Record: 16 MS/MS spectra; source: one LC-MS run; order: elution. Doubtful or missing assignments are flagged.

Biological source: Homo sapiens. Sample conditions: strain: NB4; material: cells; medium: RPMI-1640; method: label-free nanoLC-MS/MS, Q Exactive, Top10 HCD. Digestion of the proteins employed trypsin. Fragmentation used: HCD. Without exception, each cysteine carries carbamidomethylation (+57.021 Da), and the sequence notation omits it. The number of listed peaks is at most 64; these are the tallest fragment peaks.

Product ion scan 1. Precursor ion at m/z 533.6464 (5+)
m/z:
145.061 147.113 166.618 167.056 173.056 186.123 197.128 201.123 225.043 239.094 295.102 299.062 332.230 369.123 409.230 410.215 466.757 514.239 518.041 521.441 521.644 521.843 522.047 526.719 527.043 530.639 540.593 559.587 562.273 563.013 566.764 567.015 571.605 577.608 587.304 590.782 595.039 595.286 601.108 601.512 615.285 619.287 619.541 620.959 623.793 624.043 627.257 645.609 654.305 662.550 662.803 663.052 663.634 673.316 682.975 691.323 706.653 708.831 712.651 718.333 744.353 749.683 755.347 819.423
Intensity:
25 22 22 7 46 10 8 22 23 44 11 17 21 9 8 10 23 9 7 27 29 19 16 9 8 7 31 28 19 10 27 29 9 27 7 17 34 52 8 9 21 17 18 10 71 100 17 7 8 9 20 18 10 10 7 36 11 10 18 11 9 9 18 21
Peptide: [+43.0058]-EDLKEEEEGKEEDEIKEDDGKK [90%]
Fragment annotation: 173.056 = b(1); 691.323 = y(6); 540.593 = y(14)+++; 145.061 = a(1); 466.757 = y(8)++; 147.113 = y(1); 166.618 = y(3)++; 332.230 = y(3); 819.423 = y(7); 562.273 = y(5); 755.347 = y(19)+++; 712.651 = y(18)+++; 673.316 = y(6)-H2O; 708.831 = y(12)-H2O++; 410.215 = y(7)++

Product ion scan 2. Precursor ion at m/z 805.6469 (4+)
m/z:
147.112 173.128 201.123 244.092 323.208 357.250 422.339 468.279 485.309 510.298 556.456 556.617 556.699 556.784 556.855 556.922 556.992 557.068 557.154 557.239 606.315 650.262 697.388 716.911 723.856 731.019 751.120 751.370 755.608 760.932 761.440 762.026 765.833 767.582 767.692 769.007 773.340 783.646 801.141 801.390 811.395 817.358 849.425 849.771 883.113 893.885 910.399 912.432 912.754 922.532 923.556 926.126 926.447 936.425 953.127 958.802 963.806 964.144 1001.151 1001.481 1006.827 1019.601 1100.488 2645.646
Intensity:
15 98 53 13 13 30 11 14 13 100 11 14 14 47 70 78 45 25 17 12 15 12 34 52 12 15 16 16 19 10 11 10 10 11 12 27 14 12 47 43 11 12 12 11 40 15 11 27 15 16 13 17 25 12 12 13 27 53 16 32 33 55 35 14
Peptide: SLENETLNKEEDCHSPTSKPPKPDQPLK as its M+1 isotope [90%]
Fragment annotation: 510.298 = y(9)++; 173.128 = a(2); 201.123 = b(2); 964.144 = y(25)+++ M+1; 716.911 = y(13)++; 801.141 = precursor-NH3++++; 801.390 = precursor-NH3++++ M+1; 1100.488 = b(19)++; 697.388 = y(6); 1006.827 = y(26)+++; 357.250 = y(3); 963.806 = y(25)+++; 922.532 = y(8); 147.112 = y(1); 606.315 = y(16)+++; 893.885 = b(15)++; 468.279 = y(4)-NH3; 244.092 = internal-EN; 485.309 = y(4); 323.208 = internal-KPP; 811.395 = y(21)+++

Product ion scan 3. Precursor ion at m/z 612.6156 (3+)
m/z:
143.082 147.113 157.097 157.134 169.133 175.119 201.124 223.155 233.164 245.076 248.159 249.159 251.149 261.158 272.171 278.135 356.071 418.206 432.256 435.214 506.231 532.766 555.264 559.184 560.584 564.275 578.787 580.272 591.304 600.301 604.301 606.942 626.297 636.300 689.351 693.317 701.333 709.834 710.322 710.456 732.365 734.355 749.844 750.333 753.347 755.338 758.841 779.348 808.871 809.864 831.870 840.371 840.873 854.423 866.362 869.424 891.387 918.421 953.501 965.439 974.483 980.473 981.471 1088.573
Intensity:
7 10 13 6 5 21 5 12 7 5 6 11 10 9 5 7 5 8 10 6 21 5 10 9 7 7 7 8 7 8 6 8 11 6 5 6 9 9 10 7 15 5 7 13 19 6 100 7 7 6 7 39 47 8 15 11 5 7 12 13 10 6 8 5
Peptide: [+43.0058]-IYPSREEYEAHQDR [99%]
Fragment annotation: 758.841 = y(12)++; 840.873 = y(13)++ M+1; 840.371 = y(13)++; 506.231 = y(12)+++; 175.119 = y(1); 157.097 = b(1); 750.333 = y(12)-NH3++; 626.297 = y(5); 710.322 = y(11)++; 555.264 = y(4); 709.834 = b(11)++; 606.942 = precursor-NH3+++; 418.206 = y(3); 831.870 = y(13)-NH3++; 749.844 = y(12)-H2O++; 278.135 = y(4)++; 560.584 = y(13)+++; 918.421 = b(7); 755.338 = y(6)

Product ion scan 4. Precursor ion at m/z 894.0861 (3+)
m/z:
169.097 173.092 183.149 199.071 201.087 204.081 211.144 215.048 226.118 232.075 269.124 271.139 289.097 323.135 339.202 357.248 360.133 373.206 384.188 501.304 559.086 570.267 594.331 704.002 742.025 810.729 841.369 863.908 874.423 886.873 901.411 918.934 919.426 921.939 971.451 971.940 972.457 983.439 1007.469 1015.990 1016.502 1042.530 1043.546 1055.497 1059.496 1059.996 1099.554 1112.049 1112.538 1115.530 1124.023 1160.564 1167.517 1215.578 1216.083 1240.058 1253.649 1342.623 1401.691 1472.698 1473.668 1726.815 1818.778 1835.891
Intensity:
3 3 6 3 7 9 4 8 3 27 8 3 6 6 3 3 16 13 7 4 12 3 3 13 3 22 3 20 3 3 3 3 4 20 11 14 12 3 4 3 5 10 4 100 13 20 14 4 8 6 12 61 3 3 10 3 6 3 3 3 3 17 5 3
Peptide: ACQPLPASQPCSEPVRPAQEAEEK as its M+1 isotope [90%]
Fragment annotation: 1055.497 = y(19)++; 1160.564 = y(21)++; 232.075 = b(2); 863.908 = y(15)++; 1726.815 = y(15); 360.133 = b(3); 971.451 = y(17)++; 1216.083 = y(22)-NH3++; 204.081 = a(2); 201.087 = internal-EA; 384.188 = internal-PASQ; 183.149 = internal-PL-CO; 1253.649 = y(11); 289.097 = internal-CQ; 919.426 = y(16)-NH3++; 211.144 = internal-PL; 1112.049 = y(20)++; 226.118 = internal-QP; 339.202 = internal-QPL; 570.267 = b(5); 169.097 = internal-PA; 918.934 = y(16)-H2O++; 1215.578 = y(22)-H2O++; 173.092 = internal-EA-CO

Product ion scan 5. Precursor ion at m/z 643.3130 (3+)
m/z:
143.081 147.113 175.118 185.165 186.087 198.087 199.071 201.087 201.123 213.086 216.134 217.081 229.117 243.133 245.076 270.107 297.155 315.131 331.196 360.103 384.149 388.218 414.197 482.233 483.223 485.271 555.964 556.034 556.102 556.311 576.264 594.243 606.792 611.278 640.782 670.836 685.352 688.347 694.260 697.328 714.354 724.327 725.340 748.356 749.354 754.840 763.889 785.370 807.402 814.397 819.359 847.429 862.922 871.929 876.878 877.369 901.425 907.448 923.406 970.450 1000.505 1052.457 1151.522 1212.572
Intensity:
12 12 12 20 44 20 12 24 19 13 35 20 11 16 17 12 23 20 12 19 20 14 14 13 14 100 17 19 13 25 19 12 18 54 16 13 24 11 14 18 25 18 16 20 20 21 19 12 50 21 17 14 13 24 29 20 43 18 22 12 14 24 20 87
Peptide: [+43.0058]-AAESVSKPDVSEEAPGPSK [99%]
Fragment annotation: 485.271 = y(5); 1212.572 = y(12); 807.402 = y(16)++; 186.087 = b(2); 901.425 = y(9); 216.134 = y(2)-H2O; 714.354 = y(14)++; 556.311 = y(6); 871.929 = y(17)++; 201.087 = internal-AE; 685.352 = y(7); 814.397 = y(8); 384.149 = b(4)-H2O; 217.081 = internal-ES; 315.131 = b(3); 763.889 = y(15)++; 907.448 = y(18)++; 606.792 = y(12)++; 483.223 = b(5)-H2O; 1000.505 = y(10); 388.218 = y(4); 670.836 = y(13)++; 862.922 = y(17)-H2O++; 213.086 = internal-PD; 331.196 = y(3); 147.113 = y(1); 199.071 = internal-ES-H2O

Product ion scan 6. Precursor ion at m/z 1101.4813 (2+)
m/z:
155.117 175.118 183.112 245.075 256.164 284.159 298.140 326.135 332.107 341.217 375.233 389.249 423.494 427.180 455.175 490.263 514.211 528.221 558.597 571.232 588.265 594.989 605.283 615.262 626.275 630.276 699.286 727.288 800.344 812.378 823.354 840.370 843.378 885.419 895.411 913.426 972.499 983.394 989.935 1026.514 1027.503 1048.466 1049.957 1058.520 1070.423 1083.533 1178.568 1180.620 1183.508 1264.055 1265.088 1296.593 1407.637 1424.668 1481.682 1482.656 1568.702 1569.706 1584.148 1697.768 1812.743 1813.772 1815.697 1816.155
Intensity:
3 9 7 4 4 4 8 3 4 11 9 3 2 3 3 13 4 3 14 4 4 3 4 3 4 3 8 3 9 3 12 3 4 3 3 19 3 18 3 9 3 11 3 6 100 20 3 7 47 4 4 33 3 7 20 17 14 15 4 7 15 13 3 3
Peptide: [+42.0106]-M[+15.9949]TVDESGQLISCSMDDTVR [90%]
Fragment annotation: 1070.423 = y(9); 1183.508 = y(10); 1296.593 = y(11); 1481.682 = y(13); 983.394 = y(8); 1812.743 = y(16); 1569.706 = y(14) M+1; 1568.702 = y(14); 490.263 = y(4); 823.354 = y(7); 375.233 = y(3); 175.118 = y(1); 1424.668 = y(12); 1697.768 = y(15); 245.075 = internal-DE; 332.107 = internal-DES; 588.265 = y(5)-NH3; 605.283 = y(5); 840.370 = y(15)-H2O++; 1407.637 = y(12)-NH3

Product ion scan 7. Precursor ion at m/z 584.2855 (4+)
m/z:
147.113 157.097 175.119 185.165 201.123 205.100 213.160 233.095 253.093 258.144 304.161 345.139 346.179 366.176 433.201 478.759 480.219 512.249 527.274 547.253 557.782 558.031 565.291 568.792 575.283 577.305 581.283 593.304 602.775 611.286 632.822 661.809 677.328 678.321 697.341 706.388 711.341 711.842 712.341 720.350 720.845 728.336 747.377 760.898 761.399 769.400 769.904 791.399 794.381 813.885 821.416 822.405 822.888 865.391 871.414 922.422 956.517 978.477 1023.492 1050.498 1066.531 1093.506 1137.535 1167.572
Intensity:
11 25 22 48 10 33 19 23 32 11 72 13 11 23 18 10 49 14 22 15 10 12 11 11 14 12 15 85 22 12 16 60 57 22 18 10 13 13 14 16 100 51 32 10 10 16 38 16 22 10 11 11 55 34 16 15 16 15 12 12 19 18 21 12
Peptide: DHINLPGFSGQ[+0.9840]NPLRGPNDER [50%]; DHINLPGFSGQN[+0.9840]PLRGPNDER [45%]
Positional isomers that this scan does not fully resolve.
Fragment annotation, assuming the first: 720.845 = y(13)++; 593.304 = b(5); 304.161 = y(2); 677.328 = y(12)++; 822.888 = y(15)++; 480.219 = b(4); 253.093 = b(2); 747.377 = b(7); 366.176 = b(3); 527.274 = y(9)++; 794.381 = y(14)++; 175.119 = y(1); 871.414 = y(16)++; 581.283 = y(16)+++; 712.341 = y(13)-H2O++ M+1; 711.842 = y(13)-H2O++; 813.885 = y(15)-H2O++

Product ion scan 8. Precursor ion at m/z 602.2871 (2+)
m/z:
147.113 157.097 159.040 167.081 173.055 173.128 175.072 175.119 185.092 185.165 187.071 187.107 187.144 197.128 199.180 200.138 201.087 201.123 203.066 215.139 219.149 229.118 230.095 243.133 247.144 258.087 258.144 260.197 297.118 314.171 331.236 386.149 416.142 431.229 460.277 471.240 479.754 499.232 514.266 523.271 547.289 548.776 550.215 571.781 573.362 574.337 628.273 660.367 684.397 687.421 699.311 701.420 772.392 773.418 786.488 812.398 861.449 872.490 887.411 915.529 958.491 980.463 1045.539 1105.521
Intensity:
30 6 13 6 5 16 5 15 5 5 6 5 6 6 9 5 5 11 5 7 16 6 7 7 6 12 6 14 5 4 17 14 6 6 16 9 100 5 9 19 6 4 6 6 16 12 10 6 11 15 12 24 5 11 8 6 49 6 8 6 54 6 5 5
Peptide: [+43.0058]-DSPCQLEALK [99%]
Fragment annotation: 479.754 = y(8)++; 861.449 = y(7); 147.113 = y(1); 701.420 = y(6); 523.271 = y(9)++; 331.236 = y(3); 573.362 = y(5); 460.277 = y(4); 386.149 = internal-PCQ; 260.197 = y(2); 159.040 = b(1); 699.311 = internal-PCQLEA; 684.397 = y(6)-NH3; 628.273 = internal-PCQLE; 471.240 = y(8)-NH3++; 514.266 = y(9)-H2O++; 215.139 = internal-LE-CO; 243.133 = internal-LE; 157.097 = internal-SP-CO; 167.081 = internal-SP-H2O; 431.229 = y(7)++; 201.087 = internal-EA; 1045.539 = y(9); 499.232 = internal-PCQL; 185.092 = internal-SP; 314.171 = internal-LEA

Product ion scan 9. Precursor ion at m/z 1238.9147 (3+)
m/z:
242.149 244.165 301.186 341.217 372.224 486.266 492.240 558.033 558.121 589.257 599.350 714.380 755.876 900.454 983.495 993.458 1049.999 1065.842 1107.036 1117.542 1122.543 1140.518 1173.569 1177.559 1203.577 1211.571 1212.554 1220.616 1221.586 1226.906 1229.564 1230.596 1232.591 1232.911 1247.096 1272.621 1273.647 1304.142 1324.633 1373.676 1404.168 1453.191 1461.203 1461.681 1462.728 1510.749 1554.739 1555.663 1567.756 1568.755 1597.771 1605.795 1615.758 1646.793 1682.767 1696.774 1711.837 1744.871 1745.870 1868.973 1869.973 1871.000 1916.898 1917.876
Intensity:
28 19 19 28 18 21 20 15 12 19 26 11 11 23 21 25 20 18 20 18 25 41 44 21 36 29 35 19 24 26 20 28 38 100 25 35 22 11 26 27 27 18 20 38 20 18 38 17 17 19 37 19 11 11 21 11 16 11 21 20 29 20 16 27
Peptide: EGYGLSWNSNLSGHLLSASDDHTVCLWDINAGPK as its M+1 isotope [90%]
Fragment annotation: 1232.911 = precursor-NH3+++; 1173.569 = y(10); 1232.591 = precursor-H2O+++; 1597.771 = y(29)++; 1203.577 = y(22)++; 1272.621 = y(11); 1212.554 = b(23)-H2O++; 1373.676 = y(12); 1404.168 = y(26)++; 599.350 = y(6); 993.458 = y(18)++; 1247.096 = y(23)++; 900.454 = y(8); 486.266 = y(5); 1049.999 = y(19)++; 1461.203 = y(27)++; 589.257 = b(6)-H2O; 301.186 = y(3); 244.165 = y(2); 372.224 = y(4); 1510.749 = y(13); 755.876 = y(13)++; 1615.758 = b(15); 714.380 = y(7)

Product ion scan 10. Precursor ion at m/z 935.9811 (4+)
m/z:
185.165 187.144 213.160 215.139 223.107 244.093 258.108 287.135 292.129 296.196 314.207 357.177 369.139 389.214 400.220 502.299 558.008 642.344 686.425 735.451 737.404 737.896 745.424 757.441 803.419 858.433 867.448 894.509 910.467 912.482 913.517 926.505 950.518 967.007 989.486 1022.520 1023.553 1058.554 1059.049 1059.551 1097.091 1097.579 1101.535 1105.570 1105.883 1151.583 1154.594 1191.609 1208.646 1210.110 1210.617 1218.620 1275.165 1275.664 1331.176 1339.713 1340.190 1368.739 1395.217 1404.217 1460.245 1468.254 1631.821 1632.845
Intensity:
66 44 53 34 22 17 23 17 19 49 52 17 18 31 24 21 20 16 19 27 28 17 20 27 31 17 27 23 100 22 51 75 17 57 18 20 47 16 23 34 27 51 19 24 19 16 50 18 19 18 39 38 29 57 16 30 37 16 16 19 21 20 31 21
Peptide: VITLSYQEQELQDFLLSQMSQHQVHAVQQLAK as its M+1 isotope [50%]; VITLSYQEQELQ[+0.9840]DFLLSQMSQHQVHAVQQLAK [30%]; VITLSYQEQ[+0.9840]ELQDFLLSQMSQHQVHAVQQLAK [5%]; none of these [15%]
Fragment annotation, assuming the first: 910.467 = y(16)++; 185.165 = a(2); 967.007 = y(17)++; 1275.664 = y(22)++ M+1; 213.160 = b(2); 314.207 = b(3); 1154.594 = y(20)++; 296.196 = b(3)-H2O; 1023.553 = y(18)++; 187.144 = internal-IT-CO; 1210.617 = y(21)-NH3++ M+1; 1218.620 = y(21)++; 215.139 = internal-IT; 1339.713 = y(23)++; 1275.165 = y(22)++; 737.404 = y(13)++; 1097.091 = y(19)++; 894.509 = y(8); 258.108 = internal-QE; 1468.254 = y(25)++; 292.129 = internal-YQ; 686.425 = y(6); 1191.609 = b(10); 1210.110 = y(21)-NH3++; 357.177 = internal-LQD; 244.093 = internal-QD; 858.433 = y(15)-NH3++; 1331.176 = y(23)-NH3++; 1395.217 = y(24)-NH3++

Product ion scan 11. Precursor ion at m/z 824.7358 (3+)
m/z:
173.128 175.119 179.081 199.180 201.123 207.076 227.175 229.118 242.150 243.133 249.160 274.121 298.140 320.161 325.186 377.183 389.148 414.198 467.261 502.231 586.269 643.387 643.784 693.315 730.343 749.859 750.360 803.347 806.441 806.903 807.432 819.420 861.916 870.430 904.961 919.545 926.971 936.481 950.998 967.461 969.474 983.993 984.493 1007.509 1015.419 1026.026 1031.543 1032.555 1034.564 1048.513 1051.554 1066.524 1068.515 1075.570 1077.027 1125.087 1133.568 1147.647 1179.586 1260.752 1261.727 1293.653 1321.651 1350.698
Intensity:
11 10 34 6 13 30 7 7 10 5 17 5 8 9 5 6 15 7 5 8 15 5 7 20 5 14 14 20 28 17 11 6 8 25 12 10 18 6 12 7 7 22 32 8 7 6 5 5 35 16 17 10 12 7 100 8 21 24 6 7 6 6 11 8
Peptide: [+43.0058]-YIGENLQLLVDRPDGTYCFR [99%]
Fragment annotation: 1077.027 = y(18)++; 179.081 = a(1); 984.493 = y(16)++ M+1; 207.076 = b(1); 870.430 = y(14)++; 983.993 = y(16)++; 1133.568 = y(19)++; 803.347 = y(6); 693.315 = y(11)++; 926.971 = y(15)++; 1048.513 = y(17)++; 586.269 = y(9)++; 750.360 = y(12)++ M+1; 749.859 = y(12)++; 1068.515 = y(18)-NH3++; 242.150 = internal-LQ; 175.119 = y(1); 320.161 = b(2); 861.916 = y(14)-NH3++; 414.198 = internal-IGEN; 643.784 = y(10)++; 227.175 = internal-LL; 199.180 = internal-LL-CO; 377.183 = b(3)

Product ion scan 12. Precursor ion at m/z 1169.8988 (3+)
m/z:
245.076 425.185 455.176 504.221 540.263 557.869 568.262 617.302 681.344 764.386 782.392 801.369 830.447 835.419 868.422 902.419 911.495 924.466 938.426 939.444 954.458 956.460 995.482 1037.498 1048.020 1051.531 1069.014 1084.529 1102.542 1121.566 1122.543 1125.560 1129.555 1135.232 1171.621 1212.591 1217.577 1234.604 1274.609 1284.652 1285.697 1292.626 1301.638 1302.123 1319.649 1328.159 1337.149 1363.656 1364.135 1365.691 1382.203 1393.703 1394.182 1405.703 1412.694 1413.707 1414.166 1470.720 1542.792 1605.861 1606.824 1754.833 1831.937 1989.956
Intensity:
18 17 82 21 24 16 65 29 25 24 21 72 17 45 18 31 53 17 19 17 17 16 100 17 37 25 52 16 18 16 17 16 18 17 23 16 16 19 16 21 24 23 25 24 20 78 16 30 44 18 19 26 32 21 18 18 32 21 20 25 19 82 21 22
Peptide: [-17.0265]-QVEDLLTAACSSIFPGAGTNQELALHCLHESR [90%]
Fragment annotation: 995.482 = y(18)++; 455.176 = b(4); 801.369 = y(6); 568.262 = b(5); 1069.014 = y(19)++; 835.419 = b(8)-H2O; 1414.166 = y(26)++; 1363.656 = y(25)++; 681.344 = b(6); 764.386 = b(7)-H2O; 540.263 = a(5); 1989.956 = y(18); 782.392 = b(7); 1470.720 = y(27)++; 938.426 = y(7); 245.076 = internal-ED; 924.466 = b(9); 1122.543 = y(9); 1212.591 = y(22)++; 1125.560 = y(20)++

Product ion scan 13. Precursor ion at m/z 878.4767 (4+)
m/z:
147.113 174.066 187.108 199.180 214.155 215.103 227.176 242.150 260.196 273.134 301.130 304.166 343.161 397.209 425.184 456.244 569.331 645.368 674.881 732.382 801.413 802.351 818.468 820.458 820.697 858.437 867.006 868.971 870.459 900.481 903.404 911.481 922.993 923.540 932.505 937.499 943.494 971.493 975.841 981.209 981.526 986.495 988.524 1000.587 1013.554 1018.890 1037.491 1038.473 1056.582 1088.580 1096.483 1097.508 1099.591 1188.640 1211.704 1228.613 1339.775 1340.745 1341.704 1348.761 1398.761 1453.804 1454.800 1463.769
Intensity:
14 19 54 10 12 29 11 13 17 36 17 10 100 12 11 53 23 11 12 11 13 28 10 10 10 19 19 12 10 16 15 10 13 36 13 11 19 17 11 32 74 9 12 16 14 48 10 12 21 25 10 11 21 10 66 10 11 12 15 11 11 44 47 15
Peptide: DVQIILESCHNQNILGTILHPNGNITELLLK as its M+1 isotope [85%]; none of these [15%]
Fragment annotation: 343.161 = b(3); 1211.704 = y(11); 187.108 = a(2); 456.244 = b(4); 1018.890 = y(27)+++; 923.540 = y(17)++; 215.103 = b(2); 569.331 = b(5); 1056.582 = y(28)+++; 867.006 = y(16)++; 943.494 = y(25)+++; 260.196 = y(2); 900.481 = y(24)+++; 1000.587 = y(9); 1341.704 = y(24)-NH3++; 147.113 = y(1); 242.150 = internal-QI; 674.881 = y(12)++; 214.155 = internal-QI-CO; 1348.761 = y(12); 227.176 = internal-II; 199.180 = internal-II-CO

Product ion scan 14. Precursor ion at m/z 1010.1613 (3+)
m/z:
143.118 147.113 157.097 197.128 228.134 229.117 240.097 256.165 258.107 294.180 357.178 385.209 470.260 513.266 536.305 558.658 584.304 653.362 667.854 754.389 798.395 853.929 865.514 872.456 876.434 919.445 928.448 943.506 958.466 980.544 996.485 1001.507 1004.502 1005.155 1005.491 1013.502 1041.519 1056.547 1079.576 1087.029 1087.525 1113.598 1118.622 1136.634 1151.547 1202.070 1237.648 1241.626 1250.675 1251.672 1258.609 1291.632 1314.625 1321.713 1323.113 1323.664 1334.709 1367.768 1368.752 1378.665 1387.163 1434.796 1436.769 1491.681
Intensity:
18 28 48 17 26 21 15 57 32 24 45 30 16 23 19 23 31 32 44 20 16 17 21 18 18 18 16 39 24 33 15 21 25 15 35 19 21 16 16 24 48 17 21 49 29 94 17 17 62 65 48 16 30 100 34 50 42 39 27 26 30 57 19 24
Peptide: [+43.0058]-LVEQLTEYSTDKDEPPKDVFDELFK [99%]
Fragment annotation: 1202.070 = y(20)++; 256.165 = b(2); 157.097 = b(1); 1087.525 = y(18)++ M+1; 1258.609 = y(21)++; 357.178 = internal-VEQ; 667.854 = y(11)++; 1334.709 = y(11); 1005.491 = y(17)++; 385.209 = b(3); 1387.163 = y(23)++; 1151.547 = y(19)++; 147.113 = y(1); 1378.665 = y(23)-NH3++; 294.180 = y(2); 1087.029 = y(18)++; 513.266 = b(4); 1001.507 = b(8)-H2O; 536.305 = y(4); 1237.648 = y(10); 853.929 = y(14)++; 470.260 = internal-VEQL; 798.395 = y(6); 996.485 = y(17)-H2O++

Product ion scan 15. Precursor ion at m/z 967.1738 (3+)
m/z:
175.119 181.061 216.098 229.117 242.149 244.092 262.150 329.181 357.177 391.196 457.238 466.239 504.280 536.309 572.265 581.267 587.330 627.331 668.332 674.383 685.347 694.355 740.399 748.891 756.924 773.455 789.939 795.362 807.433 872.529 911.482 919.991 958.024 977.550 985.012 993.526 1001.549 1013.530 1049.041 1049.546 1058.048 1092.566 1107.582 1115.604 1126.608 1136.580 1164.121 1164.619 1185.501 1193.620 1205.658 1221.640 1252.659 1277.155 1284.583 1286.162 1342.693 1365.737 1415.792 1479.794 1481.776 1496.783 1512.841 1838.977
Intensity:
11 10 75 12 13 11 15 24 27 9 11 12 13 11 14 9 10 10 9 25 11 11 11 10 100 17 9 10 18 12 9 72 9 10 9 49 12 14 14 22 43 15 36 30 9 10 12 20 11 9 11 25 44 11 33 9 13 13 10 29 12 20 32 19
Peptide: SQLQDLVEFPYVNLHNEVVGIIESR as its M+1 isotope [90%]
Fragment annotation: 216.098 = b(2); 919.991 = y(16)++; 993.526 = y(17)++; 1252.659 = y(11); 1058.048 = y(18)++; 1107.582 = y(19)++; 1115.604 = y(10); 1479.794 = y(13); 357.177 = internal-LQD; 1221.640 = y(21)++; 674.383 = y(6); 329.181 = b(3); 1049.546 = y(18)-NH3++; 1164.619 = y(20)++ M+1; 1838.977 = y(16); 773.455 = y(7); 262.150 = y(2); 1049.041 = y(18)-H2O++; 572.265 = b(5); 242.149 = internal-QL; 504.280 = y(4); 1365.737 = y(12); 229.117 = internal-DL; 1001.549 = y(9); 872.529 = y(8); 1164.121 = y(20)++; 457.238 = b(4); 685.347 = b(6); 175.119 = y(1); 1277.155 = y(22)-NH3++; 244.092 = internal-QD; 740.399 = y(13)++; 391.196 = y(3); 789.939 = y(14)++; 985.012 = y(17)-NH3++; 911.482 = y(16)-NH3++; 668.332 = b(6)-NH3

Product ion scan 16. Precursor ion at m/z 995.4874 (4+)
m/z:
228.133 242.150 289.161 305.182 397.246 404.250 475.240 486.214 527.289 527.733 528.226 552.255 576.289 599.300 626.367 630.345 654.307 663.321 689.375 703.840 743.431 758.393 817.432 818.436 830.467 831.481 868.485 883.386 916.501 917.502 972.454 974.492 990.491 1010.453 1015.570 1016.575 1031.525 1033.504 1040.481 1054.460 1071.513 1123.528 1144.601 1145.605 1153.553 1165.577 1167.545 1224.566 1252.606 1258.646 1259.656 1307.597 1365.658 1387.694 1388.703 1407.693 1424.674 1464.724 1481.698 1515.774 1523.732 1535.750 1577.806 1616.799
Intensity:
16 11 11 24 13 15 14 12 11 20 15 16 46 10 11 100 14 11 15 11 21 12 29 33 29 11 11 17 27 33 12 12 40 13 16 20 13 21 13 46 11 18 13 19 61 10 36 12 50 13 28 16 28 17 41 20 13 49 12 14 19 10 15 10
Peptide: HEWVTTENGIGTVGISNFAQEALGDVVYCSLPEVGTK as its M+1 isotope [90%]
Fragment annotation: 630.345 = y(6); 1153.553 = y(10); 1252.606 = y(11); 1054.460 = b(9); 990.491 = y(9); 1167.545 = b(10); 830.467 = y(8); 305.182 = y(3); 743.431 = y(7); 527.733 = b(9)++; 1523.732 = y(14); 883.386 = b(7); 1307.597 = b(12)-H2O; 228.133 = internal-GIG; 552.255 = b(4); 404.250 = y(4); 654.307 = b(12)-H2O++; 1424.674 = b(13); 1481.698 = b(14); 1224.566 = b(11); 242.150 = internal-ALG; 1071.513 = b(20)++; 703.840 = b(13)-H2O++